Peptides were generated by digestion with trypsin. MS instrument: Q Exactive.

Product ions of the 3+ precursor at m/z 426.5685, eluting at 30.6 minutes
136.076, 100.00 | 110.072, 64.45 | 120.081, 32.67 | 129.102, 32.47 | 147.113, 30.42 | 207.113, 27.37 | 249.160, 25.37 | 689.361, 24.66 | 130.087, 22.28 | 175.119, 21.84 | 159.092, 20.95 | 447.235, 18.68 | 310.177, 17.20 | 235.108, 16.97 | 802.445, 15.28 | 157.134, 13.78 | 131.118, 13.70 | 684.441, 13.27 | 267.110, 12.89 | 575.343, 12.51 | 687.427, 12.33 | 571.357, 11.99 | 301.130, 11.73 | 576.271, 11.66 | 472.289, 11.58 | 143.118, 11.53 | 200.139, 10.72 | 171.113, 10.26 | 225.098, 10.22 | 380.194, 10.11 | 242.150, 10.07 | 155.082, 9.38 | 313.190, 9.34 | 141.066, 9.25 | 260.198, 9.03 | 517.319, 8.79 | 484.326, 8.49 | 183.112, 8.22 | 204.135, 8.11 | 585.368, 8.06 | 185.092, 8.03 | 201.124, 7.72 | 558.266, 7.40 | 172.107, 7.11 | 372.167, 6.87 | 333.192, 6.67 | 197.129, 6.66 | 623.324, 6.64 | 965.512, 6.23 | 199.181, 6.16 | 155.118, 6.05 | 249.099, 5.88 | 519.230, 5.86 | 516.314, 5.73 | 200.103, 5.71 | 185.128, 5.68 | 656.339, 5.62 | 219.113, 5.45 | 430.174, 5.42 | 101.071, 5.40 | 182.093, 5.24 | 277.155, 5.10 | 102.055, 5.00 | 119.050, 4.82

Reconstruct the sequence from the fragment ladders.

Precursor (3+) at m/z 426.5685: neutral mass 1276.684 Da.

y ladder (C-terminus first), start = water + proton (19.018):
y1 147.113: +128.095 = K
y2 310.177: +163.064 = Y
y3 447.235: +137.058 = H
y5 689.361: +242.126 = possibly E + L/I, or K + N (order not shown)
y6 802.445: +113.084 = L/I
y7 965.512: +163.067 = Y
MH+ minus the last y ion: 312.18 = an open gap

From the N-terminus, the b series, with one proton (1.007) as its origin:
b2 242.150: +241.143 = possibly L/I + Q (order not shown)
b3 313.190: +71.040 = A

From these steps alone: {241.143}AYL{242.126}HYK. Leu and Ile weigh the same, so both are written L.

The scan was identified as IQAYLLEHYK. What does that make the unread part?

- IQ: calculated 241.143, observed 241.143
- LE: calculated 242.127, observed 242.126
Peptide mass: 1276.682 Da (calculated).

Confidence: 99%
Fragment matches: 147.113 y1, 310.177 y2, 447.235 y3, 689.361 y5, 802.445 y6, 965.512 y7, 242.150 b2, 313.190 b3, 129.102 y1-H2O, 130.087 y1-NH3, 558.266 y4-H2O, 380.194 int(LEH), 430.174 int(EHY), 101.071 imm(Q), 102.055 imm(E), 110.072 imm(H), 136.076 imm(Y)